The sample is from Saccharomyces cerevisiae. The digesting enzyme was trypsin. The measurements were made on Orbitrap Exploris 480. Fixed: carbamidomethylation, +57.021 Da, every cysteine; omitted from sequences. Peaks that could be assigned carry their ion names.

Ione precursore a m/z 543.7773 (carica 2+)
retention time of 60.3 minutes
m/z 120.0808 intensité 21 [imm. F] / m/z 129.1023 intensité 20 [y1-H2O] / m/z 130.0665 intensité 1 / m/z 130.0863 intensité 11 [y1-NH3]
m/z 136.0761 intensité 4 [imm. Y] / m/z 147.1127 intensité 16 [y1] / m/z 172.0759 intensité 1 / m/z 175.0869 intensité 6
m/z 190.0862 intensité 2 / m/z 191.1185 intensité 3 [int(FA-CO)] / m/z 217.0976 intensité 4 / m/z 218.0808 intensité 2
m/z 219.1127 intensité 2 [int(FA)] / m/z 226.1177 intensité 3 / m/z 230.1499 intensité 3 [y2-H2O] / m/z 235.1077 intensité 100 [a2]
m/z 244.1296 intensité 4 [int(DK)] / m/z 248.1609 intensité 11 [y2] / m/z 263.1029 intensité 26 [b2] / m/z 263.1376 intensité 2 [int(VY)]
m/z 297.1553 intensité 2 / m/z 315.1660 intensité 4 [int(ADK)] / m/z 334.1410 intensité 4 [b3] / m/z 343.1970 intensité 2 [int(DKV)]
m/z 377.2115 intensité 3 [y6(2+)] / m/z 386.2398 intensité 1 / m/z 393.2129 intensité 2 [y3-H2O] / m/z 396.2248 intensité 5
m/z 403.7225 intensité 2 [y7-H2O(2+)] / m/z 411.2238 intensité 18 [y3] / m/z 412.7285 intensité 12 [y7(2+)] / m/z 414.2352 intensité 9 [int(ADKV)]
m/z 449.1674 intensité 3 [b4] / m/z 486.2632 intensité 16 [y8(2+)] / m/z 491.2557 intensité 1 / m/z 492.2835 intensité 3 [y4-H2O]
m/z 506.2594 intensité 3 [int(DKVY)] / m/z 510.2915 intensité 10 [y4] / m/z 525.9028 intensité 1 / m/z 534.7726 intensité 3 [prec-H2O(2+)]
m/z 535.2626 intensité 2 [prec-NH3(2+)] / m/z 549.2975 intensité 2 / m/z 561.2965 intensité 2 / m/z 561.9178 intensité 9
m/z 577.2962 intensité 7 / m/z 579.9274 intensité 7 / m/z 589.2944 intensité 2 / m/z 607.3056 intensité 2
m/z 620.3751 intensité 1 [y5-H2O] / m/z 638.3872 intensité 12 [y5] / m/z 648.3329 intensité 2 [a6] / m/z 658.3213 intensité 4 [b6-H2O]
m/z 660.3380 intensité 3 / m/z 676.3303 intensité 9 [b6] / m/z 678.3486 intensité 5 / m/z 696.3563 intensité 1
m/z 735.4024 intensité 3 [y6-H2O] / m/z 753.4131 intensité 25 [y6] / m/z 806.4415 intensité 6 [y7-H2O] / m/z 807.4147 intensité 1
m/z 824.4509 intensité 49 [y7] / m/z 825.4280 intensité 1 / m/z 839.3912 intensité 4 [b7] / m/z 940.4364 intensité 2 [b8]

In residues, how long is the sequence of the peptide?
It has 9 residues.

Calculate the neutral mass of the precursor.
1085.540 Da, where the mass equals 2 times (m/z − 1.00728).

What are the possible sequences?
1. DFADKVYTK | almost certain, 99%

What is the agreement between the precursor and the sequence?
theoretical_mz=543.7769; error=+0.7 ppm.

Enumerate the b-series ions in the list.
b2, b3, b4, b6, b7 and b8.